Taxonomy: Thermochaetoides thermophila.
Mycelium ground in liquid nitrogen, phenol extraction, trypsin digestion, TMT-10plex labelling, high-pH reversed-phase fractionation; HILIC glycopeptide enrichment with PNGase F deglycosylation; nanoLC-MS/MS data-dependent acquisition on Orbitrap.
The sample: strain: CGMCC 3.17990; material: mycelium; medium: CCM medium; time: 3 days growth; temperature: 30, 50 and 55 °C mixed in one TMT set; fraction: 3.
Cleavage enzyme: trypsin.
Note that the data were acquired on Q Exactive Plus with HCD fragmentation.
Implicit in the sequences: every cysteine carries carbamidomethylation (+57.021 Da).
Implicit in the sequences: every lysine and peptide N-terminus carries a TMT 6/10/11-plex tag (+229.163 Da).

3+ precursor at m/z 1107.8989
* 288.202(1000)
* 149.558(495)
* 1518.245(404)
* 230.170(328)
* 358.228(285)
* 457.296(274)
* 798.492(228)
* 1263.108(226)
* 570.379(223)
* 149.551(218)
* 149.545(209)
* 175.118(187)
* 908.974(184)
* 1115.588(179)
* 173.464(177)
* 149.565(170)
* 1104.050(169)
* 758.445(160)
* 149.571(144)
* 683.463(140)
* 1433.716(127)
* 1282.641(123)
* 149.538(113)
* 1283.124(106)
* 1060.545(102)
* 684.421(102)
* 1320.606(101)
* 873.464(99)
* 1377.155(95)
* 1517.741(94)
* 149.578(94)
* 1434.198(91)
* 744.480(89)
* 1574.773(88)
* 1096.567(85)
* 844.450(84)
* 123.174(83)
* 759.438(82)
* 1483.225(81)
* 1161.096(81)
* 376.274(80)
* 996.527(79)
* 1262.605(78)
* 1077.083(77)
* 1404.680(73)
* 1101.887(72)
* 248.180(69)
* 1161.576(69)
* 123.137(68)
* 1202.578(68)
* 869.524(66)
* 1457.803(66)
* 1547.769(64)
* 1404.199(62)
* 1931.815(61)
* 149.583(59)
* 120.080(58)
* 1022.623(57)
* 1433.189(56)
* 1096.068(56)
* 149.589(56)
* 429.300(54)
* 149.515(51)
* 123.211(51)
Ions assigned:
- y1 +R, 175.118
- y2 +L, 288.202
- y6, 758.445
- y7 +D, 873.464
- y10 +AEE, 1202.578
- y12 2+ +KQ, 844.450
- y13 2+ +E, 908.974
- y16 2+ +FQD, 1104.050
- y17 2+ +D, 1161.576
- y19 2+ +AM, 1262.605
- y22 2+ +LLD, 1433.189
- b1 +Q, 358.228
- b2 +V, 457.296
- b3 +L, 570.379
- b4 +L, 683.463
- b5 +D, 798.492
- b6 +A, 869.524
- b8 +MD, 1115.588
- b13 2+, 996.527
- b14 2+ +Q, 1060.545
- b15 2+ +A, 1096.068
- b18 2+ +EED, 1282.641
- b22 2+, 1517.741
- a2, 429.300
- precursor-H2O 3+, 1101.887
- imm. F, 120.080
- whole tag, 230.170
- b15 2+ M+1, 1096.567
- y19 2+ M+1, 1263.108
Leading candidate: QVLLDAMDFQDEKQAEEDELLDLR (prob. 99%)
Modifications: only the fixed ones
Elemental formula: C138[13C]8H235N33[15N]2O50S
Error: -3.1 ppm
Backbone bonds with an ion: 17 of 23